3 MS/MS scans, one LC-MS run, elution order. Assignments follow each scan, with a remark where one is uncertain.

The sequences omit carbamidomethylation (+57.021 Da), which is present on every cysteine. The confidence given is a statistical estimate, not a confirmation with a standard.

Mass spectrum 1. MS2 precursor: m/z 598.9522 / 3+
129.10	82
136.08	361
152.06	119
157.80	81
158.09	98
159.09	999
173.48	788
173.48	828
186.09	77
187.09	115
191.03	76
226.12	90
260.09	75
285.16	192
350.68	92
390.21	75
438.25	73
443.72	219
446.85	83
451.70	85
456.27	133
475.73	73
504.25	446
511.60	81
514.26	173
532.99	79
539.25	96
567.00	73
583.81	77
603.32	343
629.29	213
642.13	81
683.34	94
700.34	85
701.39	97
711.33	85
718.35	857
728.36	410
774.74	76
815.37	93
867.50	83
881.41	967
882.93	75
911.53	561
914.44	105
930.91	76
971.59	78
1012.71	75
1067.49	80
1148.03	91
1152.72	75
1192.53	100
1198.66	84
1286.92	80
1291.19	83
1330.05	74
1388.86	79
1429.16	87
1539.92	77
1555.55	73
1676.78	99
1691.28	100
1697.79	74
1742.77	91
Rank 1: VDKNGN[+0.9840]VWYDVNNTR
Conf.: 65%
Competing matches: VDKN[+0.9840]GNVWYDVNNTR, probability 35%
The fragments leave the site open.
Protein: Uncharacterized protein (CHLRE_09g406600v5, A8J7S1); Organism: Chlamydomonas reinhardtii
Assignments (top candidate):
390.21 y3
504.25 y4
603.32 y5
718.35 y6
881.41 y7
1067.49 y8
514.26 b5
629.29 b6
728.36 b7
914.44 b8
539.25 b9++
1192.53 b10
158.09 y1-NH3
700.34 y6-H2O
711.33 b7-NH3
136.08 imm Y
159.09 imm W

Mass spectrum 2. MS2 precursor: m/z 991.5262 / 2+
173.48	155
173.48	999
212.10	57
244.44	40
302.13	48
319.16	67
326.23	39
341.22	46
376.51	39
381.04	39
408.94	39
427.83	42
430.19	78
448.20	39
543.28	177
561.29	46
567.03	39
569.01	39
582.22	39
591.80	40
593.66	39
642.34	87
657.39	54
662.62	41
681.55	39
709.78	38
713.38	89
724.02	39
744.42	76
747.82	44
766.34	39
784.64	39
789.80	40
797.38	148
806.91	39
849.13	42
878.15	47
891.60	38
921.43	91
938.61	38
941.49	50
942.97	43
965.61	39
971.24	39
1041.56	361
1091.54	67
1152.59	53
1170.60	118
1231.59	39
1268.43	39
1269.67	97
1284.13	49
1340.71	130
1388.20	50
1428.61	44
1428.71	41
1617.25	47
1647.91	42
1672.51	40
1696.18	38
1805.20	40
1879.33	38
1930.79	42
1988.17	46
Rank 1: SDVQLVAVEPAESPVLSGGK
Conf.: 90%
Competing matches: n/a
Theoretical neutral mass: 1981.0368 Da; Error: +0.5 ppm; Bond coverage: 9 of 19; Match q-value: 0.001
Assignments:
657.39 y7
744.42 y8
1041.56 y11
1170.60 y12
1269.67 y13
1340.71 y14
302.13 b3
430.19 b4
543.28 b5
642.34 b6
713.38 b7
941.49 b9
1152.59 y12-H2O
341.22 int VQL

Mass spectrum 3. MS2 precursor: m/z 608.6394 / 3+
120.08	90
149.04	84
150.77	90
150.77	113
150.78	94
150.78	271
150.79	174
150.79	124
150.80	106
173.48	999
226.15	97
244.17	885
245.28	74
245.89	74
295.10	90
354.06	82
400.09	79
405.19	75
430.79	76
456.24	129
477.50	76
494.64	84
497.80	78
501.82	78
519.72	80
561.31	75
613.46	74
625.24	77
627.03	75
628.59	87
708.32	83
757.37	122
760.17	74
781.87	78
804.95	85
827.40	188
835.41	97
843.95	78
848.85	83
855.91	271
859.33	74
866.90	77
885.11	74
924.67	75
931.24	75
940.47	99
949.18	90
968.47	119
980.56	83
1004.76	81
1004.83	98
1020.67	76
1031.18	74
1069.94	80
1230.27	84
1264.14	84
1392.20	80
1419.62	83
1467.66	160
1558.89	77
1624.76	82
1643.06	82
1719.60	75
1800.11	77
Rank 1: IGDSLAEFLVEATPDPK with a sodium ion in place of a proton (+21.982 Da) (unlocalised)
Conf.: 40%
Competing matches: n/a
Assignments:
244.17 y2
456.24 y4
757.37 y7
827.40 y15++
855.91 y16++
708.32 b7
968.47 b9
226.15 y2-H2O
940.47 a9
120.08 imm F

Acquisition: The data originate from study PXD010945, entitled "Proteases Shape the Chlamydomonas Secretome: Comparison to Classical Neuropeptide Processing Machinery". Sample organism: Chlamydomonas reinhardtii. Experimental condition: material: soluble secretome of mating gametes; extract: SDS-PAGE gel slice, tryptic digest. Digestion of the proteins employed trypsin. MS instrument: Orbitrap Fusion | fragmentation: HCD.